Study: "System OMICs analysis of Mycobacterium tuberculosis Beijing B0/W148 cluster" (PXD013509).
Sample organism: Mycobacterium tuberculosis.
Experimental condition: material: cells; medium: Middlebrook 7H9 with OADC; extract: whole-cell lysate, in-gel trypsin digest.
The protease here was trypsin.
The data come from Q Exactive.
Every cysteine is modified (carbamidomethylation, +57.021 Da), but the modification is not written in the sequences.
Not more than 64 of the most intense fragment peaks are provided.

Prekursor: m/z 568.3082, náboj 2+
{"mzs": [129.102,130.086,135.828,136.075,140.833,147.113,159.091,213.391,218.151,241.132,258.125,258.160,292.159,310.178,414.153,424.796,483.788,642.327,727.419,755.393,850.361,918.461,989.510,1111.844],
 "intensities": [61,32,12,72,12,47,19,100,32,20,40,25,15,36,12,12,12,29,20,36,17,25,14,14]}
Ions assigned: {"y1 +K": 147.113, "y2 +A": 218.151, "b5": 642.327, "b6 +I": 755.393, "b7 +Y": 918.461, "b8 +A": 989.510, "y1-H2O": 129.102, "y1-NH3": 130.086, "a2": 258.160, "imm Y": 136.075}
Interpretation: ERIENIYAK
Assignment confidence: 99%
Chemical formula: C50H82N14O16 | Monoisotopic mass: 1134.6033 Da | Precursor mass error: -1.3 ppm | Share of listed intensity explained: 52% | Bonds covered: 4 of 8 | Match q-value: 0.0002 | Source protein: Sulfite reductase [ferredoxin] (sir, P9WJ03) | Protein's organism: Mycobacterium tuberculosis | Neutral mass: 1134.602 Da